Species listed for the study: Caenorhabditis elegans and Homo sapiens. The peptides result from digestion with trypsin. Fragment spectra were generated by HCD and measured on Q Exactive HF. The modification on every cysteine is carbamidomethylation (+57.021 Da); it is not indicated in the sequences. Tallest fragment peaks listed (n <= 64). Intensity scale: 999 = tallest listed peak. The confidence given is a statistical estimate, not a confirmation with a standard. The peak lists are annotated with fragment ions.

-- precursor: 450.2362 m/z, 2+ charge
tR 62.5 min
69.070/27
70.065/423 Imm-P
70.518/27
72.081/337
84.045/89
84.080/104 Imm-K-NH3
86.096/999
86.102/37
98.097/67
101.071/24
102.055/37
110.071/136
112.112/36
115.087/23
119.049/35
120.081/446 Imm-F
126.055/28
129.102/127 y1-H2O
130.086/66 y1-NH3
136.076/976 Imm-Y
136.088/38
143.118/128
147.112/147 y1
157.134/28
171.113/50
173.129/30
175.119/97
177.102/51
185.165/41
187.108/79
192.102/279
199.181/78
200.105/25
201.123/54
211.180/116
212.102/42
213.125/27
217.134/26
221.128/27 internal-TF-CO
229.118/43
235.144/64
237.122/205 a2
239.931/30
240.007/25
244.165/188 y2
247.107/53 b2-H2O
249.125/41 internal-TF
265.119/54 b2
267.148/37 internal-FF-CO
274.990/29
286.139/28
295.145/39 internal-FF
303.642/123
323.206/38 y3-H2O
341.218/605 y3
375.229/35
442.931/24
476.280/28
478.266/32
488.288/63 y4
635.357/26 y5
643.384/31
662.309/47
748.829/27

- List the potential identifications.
  YTFFPPK (secure)

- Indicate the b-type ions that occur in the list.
  b2.